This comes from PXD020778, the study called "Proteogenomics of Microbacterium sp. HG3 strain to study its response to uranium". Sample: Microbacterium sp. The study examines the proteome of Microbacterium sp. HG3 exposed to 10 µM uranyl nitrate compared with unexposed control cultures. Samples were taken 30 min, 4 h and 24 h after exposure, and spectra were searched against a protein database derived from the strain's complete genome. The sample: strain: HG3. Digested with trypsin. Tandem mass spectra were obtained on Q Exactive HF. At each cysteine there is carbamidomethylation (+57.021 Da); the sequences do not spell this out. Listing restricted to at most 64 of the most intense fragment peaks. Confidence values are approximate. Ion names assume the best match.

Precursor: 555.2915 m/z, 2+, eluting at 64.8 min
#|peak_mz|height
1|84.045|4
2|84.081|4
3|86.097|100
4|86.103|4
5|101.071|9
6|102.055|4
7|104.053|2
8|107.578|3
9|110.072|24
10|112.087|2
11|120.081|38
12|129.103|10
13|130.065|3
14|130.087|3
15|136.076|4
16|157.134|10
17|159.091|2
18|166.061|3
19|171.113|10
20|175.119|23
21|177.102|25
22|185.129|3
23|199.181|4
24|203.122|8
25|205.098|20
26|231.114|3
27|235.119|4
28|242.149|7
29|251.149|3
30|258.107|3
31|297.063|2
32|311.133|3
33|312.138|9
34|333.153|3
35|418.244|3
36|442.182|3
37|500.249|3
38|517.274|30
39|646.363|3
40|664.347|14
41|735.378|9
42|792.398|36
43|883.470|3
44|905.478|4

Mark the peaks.
imm(L/I)	86.10
imm(R-NH3)	112.09
imm(F)	120.08
int(LG)	171.11
y1	175.12
a2	177.10
b2	205.10
int(LGA)	242.15
y5-NH3	500.25
y5	517.27
y6	664.35
y7	735.38
y8	792.40
y9	905.48

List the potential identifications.
GFLGAFPSASR
Estimated probability: 0.99

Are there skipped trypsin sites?
No missed cleavages.

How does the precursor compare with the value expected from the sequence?
Error in ppm: +1.7 (calculated m/z 555.2905).

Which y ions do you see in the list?
y1, y5, y6, y7, y8 and y9.

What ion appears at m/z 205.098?
What appears at m/z 205.098 is b2, namely the first 2 residues (GF), charge 1+.